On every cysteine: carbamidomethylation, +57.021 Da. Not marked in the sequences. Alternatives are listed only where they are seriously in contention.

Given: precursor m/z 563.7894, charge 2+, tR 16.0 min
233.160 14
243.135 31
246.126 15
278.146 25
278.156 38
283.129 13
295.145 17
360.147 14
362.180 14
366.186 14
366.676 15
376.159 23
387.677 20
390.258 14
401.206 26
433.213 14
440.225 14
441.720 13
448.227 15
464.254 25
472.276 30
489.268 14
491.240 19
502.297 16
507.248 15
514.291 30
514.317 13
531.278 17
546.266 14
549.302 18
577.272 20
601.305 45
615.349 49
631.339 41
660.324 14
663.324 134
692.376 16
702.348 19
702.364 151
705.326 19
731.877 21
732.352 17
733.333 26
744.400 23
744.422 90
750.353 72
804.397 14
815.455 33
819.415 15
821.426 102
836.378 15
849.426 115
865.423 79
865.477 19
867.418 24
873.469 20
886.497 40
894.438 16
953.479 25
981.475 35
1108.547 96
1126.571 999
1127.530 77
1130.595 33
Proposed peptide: RFMIDSVMK
Confidence: good
Share of listed intensity explained: 48%
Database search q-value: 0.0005
From protein: Putative sigma E regulatory protein, MucB/RseB (Amuc_1499, B2UL48)
Species: Akkermansia muciniphila
Peak assignments:
m/z 278.156: y2
m/z 366.676: b6-18(2+)
m/z 464.254: y4
m/z 531.278: b4-17
m/z 663.324: b5
m/z 692.376: y6
m/z 732.352: b6-18
m/z 733.333: b6-17
m/z 750.353: b6
m/z 849.426: b7
m/z 1126.571: prec

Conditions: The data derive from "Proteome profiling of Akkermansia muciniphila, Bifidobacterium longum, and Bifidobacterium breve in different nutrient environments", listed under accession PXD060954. Organism: Akkermansia muciniphila ATCC BAA-835. The sample was digested using trypsin. Which instrument? timsTOF Pro.